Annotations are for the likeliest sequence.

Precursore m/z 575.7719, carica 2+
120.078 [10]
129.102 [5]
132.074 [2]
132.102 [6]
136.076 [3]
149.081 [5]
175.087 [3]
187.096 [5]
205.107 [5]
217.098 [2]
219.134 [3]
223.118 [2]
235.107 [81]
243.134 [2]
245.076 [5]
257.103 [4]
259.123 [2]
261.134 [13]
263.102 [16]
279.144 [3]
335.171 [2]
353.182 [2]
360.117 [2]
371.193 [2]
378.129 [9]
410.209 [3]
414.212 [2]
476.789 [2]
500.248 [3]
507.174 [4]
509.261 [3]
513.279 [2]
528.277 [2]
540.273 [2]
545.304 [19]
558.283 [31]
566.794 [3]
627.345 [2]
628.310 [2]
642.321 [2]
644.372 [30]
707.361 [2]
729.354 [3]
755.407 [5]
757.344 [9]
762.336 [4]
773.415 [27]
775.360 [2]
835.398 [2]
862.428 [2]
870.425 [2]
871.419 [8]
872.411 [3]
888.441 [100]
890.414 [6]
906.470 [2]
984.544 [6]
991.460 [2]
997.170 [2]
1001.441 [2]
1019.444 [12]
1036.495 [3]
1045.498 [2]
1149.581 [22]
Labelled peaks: y1 at 132.102; a2 at 235.107; y2-H2O at 243.134; int DE at 245.076; b2 at 263.102; b3-H2O at 360.117; y3-H2O at 371.193; b3 at 378.129; int RQE at 414.212; int DEVR at 500.248; b4 at 507.174; int EVRQ at 513.279; y4-NH3 at 528.277; y4 at 545.304; y5-NH3 at 627.345; y5 at 644.372; y6-H2O at 755.407; b6 at 762.336; y6 at 773.415; y7-H2O at 870.425; y7-NH3 at 871.419; y7 at 888.441; b8-H2O at 1001.441; b8 at 1019.444
Candidate sequences:
1. DFDEVRQEI (confidence 0.99)
Modifications: none
Molecular formula: C49H75N13O19
Matched intensity: 65%
Backbone bonds with an ion: 6 of 8
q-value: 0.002
Protein's organism: Homo sapiens
Measured neutral mass: 1149.529 Da

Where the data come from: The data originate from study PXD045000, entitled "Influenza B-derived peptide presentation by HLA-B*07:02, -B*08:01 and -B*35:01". Origin (species): Homo sapiens. Sample conditions: strain: C1R.B*07:02; material: B-lymphoblastoid cells; genotype: transfected with HLA-B*07:02; treatment: uninfected; extract: HLA class I peptides immunopurified with W6/32 antibody; fraction: pool 6. Digestion enzyme: none used. Instrument for these spectra: Q Exactive.